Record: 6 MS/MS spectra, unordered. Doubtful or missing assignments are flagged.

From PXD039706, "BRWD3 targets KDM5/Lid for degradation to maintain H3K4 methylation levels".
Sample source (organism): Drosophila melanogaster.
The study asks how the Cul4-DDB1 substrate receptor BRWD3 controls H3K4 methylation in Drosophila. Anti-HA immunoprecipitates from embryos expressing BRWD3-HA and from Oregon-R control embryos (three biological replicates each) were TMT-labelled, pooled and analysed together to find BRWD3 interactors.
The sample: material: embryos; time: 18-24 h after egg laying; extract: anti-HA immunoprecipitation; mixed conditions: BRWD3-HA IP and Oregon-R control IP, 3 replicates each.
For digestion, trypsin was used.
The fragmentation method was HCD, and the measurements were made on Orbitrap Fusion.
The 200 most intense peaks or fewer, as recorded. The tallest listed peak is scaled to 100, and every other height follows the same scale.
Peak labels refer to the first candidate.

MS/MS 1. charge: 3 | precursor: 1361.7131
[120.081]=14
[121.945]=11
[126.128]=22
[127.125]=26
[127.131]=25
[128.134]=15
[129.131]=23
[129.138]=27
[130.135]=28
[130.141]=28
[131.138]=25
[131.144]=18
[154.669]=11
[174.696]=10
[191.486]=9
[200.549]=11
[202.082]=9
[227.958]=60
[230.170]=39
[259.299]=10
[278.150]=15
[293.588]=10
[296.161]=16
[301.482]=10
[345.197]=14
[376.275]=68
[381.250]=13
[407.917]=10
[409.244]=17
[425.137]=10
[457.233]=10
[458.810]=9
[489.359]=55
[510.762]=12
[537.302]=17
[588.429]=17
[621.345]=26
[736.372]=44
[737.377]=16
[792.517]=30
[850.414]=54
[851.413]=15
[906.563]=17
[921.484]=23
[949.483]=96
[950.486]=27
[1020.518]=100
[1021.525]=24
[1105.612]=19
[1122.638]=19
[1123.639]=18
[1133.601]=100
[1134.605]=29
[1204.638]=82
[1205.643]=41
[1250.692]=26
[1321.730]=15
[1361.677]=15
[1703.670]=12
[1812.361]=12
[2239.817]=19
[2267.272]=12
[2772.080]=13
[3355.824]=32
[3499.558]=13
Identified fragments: 1020.52 -> b7, 1133.60 -> b8, 949.48 -> b6, 1204.64 -> b9, 376.28 -> y1, 489.36 -> y2, 850.41 -> b5, 736.37 -> b4, 1205.64 -> b9 13C, 230.17 -> cleaved tag, 792.52 -> y5, 1134.61 -> b8 13C, 130.14 -> reporter, 130.14 -> reporter, 950.49 -> b6 13C, 129.14 -> reporter, 621.35 -> b3, 127.13 -> reporter, 1250.69 -> y10, 127.13 -> reporter, 131.14 -> reporter, 1021.53 -> b7 13C, 129.13 -> reporter, 921.48 -> a6, 126.13 -> reporter, 1122.64 -> y8, 1105.61 -> y8-NH3, 131.14 -> reporter, 1123.64 -> y8 13C, 409.24 -> internal PPTI, 588.43 -> y3, 537.30 -> internal PPTIGA, 906.56 -> y6, 737.38 -> b4 13C, 296.16 -> internal PPT, 278.15 -> internal PPT-H2O, 851.41 -> b5 13C, 1321.73 -> y11, 128.13 -> reporter, 345.20 -> b1, 120.08 -> immonium F, 202.08 -> internal GSG
Proposed sequence: [+229.1629]-DYLDNVAIAPPTIGAFLTGQGSGSDAAGASENGFVIK[+229.1629] picked at isotope +1 - 90%
Elemental formula: C176[13C]8H287N43[15N]2O59 | Organism: Drosophila melanogaster | Measured neutral mass: 4082.117 Da (M+1 peak)

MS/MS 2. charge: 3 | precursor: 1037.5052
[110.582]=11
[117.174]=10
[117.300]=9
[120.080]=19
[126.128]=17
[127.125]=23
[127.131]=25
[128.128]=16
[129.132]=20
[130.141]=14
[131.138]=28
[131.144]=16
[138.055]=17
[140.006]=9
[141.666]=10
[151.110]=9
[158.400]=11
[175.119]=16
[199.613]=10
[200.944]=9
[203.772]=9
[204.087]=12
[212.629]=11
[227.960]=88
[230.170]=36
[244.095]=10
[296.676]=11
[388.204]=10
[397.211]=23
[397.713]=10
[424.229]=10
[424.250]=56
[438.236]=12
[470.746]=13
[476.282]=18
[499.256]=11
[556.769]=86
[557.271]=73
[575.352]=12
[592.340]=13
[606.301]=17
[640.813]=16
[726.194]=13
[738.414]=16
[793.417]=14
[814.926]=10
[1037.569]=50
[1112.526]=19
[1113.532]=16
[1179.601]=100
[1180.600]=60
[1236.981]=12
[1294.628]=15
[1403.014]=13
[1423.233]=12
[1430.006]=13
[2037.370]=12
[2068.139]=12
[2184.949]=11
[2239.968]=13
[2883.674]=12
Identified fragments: 1179.60 -> y10, 556.77 -> b8^2+, 557.27 -> b8^2+ 13C, 1180.60 -> y10 13C, 424.25 -> b1, 230.17 -> cleaved tag, 131.14 -> reporter, 127.13 -> reporter, 127.13 -> reporter, 397.21 -> b5^2+, 129.13 -> reporter, 1112.53 -> b8, 120.08 -> immonium F, 476.28 -> y4, 606.30 -> b9^2+, 126.13 -> reporter, 640.81 -> b10-H2O^2+, 131.14 -> reporter, 175.12 -> y1, 128.13 -> reporter, 1113.53 -> b8 13C, 738.41 -> y6, 1294.63 -> y11, 130.14 -> reporter, 793.42 -> b5, 592.34 -> b3, 470.75 -> b6^2+, 575.35 -> y5, 499.26 -> b7^2+, 212.63 -> b1^2+, 296.68 -> b3^2+, 397.71 -> b5^2+ 13C, 388.20 -> b5-H2O^2+, 244.10 -> internal NE
Proposed sequence: [+229.1629]-H[+57.0215]PASNFGDVSTFGNVDPTNEYVISTR - 90%
Elemental formula: C133[13C]4H205N36[15N]O46 | Organism: Drosophila melanogaster | Measured neutral mass: 3109.494 Da

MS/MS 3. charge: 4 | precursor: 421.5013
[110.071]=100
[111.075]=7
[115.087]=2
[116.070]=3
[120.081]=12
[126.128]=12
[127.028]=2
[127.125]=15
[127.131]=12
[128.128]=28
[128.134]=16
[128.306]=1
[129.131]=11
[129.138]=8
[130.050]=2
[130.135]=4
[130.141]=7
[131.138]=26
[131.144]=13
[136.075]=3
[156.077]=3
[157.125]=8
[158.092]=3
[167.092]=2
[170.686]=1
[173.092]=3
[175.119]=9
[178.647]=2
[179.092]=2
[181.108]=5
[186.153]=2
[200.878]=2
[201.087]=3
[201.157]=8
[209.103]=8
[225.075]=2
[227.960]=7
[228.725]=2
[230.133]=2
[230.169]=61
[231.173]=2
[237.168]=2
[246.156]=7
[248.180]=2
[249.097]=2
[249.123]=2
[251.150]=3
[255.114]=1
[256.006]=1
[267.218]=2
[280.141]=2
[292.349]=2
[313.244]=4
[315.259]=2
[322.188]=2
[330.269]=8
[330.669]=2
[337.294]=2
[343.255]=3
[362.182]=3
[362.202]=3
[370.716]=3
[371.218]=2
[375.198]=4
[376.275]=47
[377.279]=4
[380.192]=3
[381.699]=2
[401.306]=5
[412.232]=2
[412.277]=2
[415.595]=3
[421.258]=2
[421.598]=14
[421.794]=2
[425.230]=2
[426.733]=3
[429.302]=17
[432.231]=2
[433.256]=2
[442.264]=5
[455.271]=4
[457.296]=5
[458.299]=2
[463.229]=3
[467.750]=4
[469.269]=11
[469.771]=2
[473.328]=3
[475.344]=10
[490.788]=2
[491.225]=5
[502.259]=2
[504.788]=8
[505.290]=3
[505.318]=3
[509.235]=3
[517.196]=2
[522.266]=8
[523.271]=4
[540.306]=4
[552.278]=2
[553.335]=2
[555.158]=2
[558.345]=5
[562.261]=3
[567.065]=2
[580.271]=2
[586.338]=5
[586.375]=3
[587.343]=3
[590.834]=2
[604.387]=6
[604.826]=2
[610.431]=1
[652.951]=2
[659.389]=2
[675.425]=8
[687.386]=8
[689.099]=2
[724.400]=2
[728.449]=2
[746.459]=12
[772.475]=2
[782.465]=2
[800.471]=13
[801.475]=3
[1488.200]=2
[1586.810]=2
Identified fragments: 110.07 -> immonium H, 230.17 -> cleaved tag, 376.28 -> y1, 128.13 -> reporter, 131.14 -> reporter, 429.30 -> b2, 128.13 -> reporter, 127.13 -> reporter, 131.14 -> reporter, 800.47 -> b5, 127.13 -> reporter, 126.13 -> reporter, 746.46 -> y5, 469.27 -> b6^2+, 129.13 -> reporter, 475.34 -> y2, 330.27 -> a1, 675.43 -> y4, 129.14 -> reporter, 504.79 -> b7^2+, 687.39 -> b4, 209.10 -> internal HA, 130.14 -> reporter, 111.08 -> immonium H 13C, 604.39 -> y3, 558.35 -> b3, 401.31 -> a2, 442.26 -> y6^2+, 181.11 -> internal HA-CO, 377.28 -> y1 13C, 130.14 -> reporter, 540.31 -> b8^2+, 173.09 -> internal AE-CO, 586.38 -> y3-H2O, 362.18 -> internal ELH-H2O, 201.09 -> internal AE, 251.15 -> internal LH, 380.19 -> internal ELH, 505.29 -> b7^2+ 13C, 801.48 -> b5 13C, 509.24 -> internal EELH, 231.17 -> cleaved tag 13C, 469.77 -> b6^2+ 13C, 772.48 -> a5, 433.26 -> y6-H2O^2+, 412.28 -> b2-NH3, 782.47 -> b5-H2O, 604.83 -> b9^2+, 322.19 -> internal LHA, 280.14 -> internal HAA, 728.45 -> y5-H2O, 659.39 -> a4
Proposed sequence: K[+229.1629]AEELHAAEVK[+229.1629] - 75% or [+229.1629]-KAEELHAAEVK[+229.1629] - 25%
Measured neutral mass: 1681.976 Da

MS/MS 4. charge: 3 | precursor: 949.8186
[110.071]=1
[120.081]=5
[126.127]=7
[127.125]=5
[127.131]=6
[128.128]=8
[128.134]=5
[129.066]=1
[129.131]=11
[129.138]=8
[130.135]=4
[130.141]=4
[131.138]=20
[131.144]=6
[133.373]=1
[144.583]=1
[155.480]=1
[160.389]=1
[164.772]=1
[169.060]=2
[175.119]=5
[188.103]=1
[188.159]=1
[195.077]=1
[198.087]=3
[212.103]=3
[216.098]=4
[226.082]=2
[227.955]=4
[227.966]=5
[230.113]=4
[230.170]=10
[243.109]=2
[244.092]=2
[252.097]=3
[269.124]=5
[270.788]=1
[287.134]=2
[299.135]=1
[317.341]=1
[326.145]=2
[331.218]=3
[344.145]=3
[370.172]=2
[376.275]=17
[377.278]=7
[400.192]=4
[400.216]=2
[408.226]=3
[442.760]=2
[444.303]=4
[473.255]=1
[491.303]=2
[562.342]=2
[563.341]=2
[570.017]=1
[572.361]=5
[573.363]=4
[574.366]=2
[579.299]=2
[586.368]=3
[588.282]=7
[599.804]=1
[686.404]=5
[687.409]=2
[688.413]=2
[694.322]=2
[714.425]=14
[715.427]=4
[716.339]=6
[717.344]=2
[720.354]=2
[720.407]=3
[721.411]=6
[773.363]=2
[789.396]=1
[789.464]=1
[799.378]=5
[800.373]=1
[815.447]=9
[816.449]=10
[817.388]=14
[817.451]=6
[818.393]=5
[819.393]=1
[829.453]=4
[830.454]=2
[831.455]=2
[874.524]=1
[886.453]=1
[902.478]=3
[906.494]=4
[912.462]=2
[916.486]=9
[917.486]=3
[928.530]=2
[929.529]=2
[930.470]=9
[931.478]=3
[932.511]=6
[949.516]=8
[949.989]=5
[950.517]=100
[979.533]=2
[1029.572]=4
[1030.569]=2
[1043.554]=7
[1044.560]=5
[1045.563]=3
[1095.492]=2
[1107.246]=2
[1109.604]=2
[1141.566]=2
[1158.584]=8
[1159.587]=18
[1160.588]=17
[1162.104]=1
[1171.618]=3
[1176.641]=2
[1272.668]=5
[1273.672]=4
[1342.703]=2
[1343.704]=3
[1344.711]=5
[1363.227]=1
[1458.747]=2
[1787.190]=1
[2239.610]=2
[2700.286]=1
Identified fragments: 131.14 -> reporter, 817.39 -> b5, 714.43 -> y7, 129.13 -> reporter, 230.17 -> cleaved tag, 916.49 -> y9, 930.47 -> b6, 128.13 -> reporter, 129.14 -> reporter, 1043.55 -> b7, 126.13 -> reporter, 588.28 -> b3, 131.14 -> reporter, 716.34 -> b4, 127.13 -> reporter, 127.13 -> reporter, 1044.56 -> b7 13C, 175.12 -> y1, 799.38 -> b5-H2O, 120.08 -> immonium F, 128.13 -> reporter, 818.39 -> b5 13C, 1029.57 -> y10, 829.45 -> y8, 715.43 -> y7 13C, 130.14 -> reporter, 130.14 -> reporter, 917.49 -> y9 13C, 931.48 -> b6 13C, 586.37 -> y5, 902.48 -> a6, 1171.62 -> b8, 1045.56 -> b7 13C2, 244.09 -> internal N[+0.9840]GA, 912.46 -> b6-H2O, 1176.64 -> y11, 1030.57 -> y10 13C, 717.34 -> b4 13C, 831.46 -> y8 13C2, 830.45 -> y8 13C, 819.39 -> b5 13C2, 473.26 -> b2, 789.40 -> a5
Proposed sequence: [+229.1629]-NEDQTILQNNGNTFLSN[+0.9840]GAGQIIR - 99%
Elemental formula: C117[13C]4H196N35[15N]O43 | Measured neutral mass: 2846.434 Da

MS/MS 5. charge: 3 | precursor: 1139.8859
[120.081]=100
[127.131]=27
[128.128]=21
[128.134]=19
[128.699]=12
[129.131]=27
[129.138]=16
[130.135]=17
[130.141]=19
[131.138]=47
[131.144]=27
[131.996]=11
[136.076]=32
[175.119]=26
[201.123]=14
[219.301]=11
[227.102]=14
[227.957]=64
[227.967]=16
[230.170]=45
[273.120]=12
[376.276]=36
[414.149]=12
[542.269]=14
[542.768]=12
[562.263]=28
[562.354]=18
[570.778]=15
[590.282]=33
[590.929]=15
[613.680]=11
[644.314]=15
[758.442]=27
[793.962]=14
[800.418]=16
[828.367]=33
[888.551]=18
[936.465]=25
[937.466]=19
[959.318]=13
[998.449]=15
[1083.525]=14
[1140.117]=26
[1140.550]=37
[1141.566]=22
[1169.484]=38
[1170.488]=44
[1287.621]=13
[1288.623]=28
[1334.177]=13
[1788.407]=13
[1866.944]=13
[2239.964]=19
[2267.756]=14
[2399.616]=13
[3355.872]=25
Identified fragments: 120.08 -> immonium F, 131.14 -> reporter, 230.17 -> cleaved tag, 1170.49 -> y10 13C, 1169.48 -> y10, 828.37 -> y7, 136.08 -> immonium Y, 1288.62 -> b9 13C, 127.13 -> reporter, 129.13 -> reporter, 131.14 -> reporter, 175.12 -> y1, 936.47 -> b6, 128.13 -> reporter, 130.14 -> reporter, 128.13 -> reporter, 937.47 -> b6 13C, 130.14 -> reporter, 129.14 -> reporter, 1083.53 -> b7, 1287.62 -> b9
Proposed sequence: [+229.1629]-FTETNNFGFVALDIM[+15.9949]STLPEDAGTYTC[+57.0215]R picked at isotope +2 - 60%
Measured neutral mass: 3416.636 Da (M+2 peak)

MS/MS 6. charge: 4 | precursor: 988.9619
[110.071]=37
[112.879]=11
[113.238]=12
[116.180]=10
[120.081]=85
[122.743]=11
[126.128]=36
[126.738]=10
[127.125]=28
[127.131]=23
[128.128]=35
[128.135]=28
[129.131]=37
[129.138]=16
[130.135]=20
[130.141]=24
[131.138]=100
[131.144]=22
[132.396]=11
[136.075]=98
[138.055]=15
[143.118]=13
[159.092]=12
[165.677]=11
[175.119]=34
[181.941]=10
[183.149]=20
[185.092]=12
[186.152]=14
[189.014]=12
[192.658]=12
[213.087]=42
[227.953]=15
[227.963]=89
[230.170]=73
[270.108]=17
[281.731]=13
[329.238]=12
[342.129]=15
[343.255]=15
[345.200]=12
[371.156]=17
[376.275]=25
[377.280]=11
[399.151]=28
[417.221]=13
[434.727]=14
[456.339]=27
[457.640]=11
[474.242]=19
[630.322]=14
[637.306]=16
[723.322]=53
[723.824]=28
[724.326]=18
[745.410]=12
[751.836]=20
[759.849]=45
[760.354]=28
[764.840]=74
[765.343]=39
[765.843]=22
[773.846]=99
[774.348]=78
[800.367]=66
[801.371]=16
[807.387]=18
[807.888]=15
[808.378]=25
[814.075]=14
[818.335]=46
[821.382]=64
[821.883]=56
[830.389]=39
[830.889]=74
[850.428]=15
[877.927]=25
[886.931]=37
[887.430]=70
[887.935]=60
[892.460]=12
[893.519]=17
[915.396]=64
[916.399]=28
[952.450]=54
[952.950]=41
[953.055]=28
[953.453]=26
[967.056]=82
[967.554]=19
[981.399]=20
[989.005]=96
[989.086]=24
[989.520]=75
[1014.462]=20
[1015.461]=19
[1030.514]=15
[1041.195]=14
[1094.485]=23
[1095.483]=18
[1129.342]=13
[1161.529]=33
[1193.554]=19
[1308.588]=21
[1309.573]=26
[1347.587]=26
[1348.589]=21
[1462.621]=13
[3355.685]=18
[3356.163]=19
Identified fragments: 131.14 -> reporter, 773.85 -> b11^2+, 136.08 -> immonium Y, 120.08 -> immonium F, 774.35 -> b11^2+ 13C, 764.84 -> b11-H2O^2+, 830.89 -> b12^2+ 13C, 230.17 -> cleaved tag, 887.43 -> b13^2+ 13C, 800.37 -> y6, 821.38 -> b12-H2O^2+, 915.40 -> y7, 887.94 -> b13^2+ 13C2, 821.88 -> b12-H2O^2+ 13C, 952.45 -> b14^2+, 723.32 -> b10^2+, 818.34 -> b5, 213.09 -> internal PD, 952.95 -> b14^2+ 13C, 830.39 -> b12^2+, 765.34 -> b11-H2O^2+ 13C, 110.07 -> immonium H, 886.93 -> b13^2+, 129.13 -> reporter, 126.13 -> reporter, 128.13 -> reporter, 175.12 -> y1, 1161.53 -> y9, 399.15 -> internal PDGE, 127.13 -> reporter, 916.40 -> y7 13C, 723.82 -> b10^2+ 13C, 128.14 -> reporter, 1347.59 -> y11, 953.45 -> b14^2+ 13C2, 877.93 -> b13-H2O^2+, 130.14 -> reporter, 1094.49 -> b7, 127.13 -> reporter, 765.84 -> b11-H2O^2+ 13C2, 131.14 -> reporter, 1308.59 -> b9, 1348.59 -> y11 13C, 130.14 -> reporter, 1014.46 -> y8, 981.40 -> b6, 1015.46 -> y8 13C, 1193.55 -> b8, 474.24 -> b2, 1095.48 -> b7 13C, 724.33 -> b10^2+ 13C2, 270.11 -> internal PDG, 637.31 -> y5, 129.14 -> reporter, 801.37 -> y6 13C, 1462.62 -> y12, 417.22 -> y3, 185.09 -> internal PD-CO, 345.20 -> b1
Proposed sequence: [+229.1629]-DEDNDYIVDHTIIMYLVNPDGEFVDYYGQNR picked at isotope +1 - 98%
Elemental formula: C173[13C]4H256N41[15N]O59S | Organism: Drosophila melanogaster | Measured neutral mass: 3951.818 Da (M+1 peak)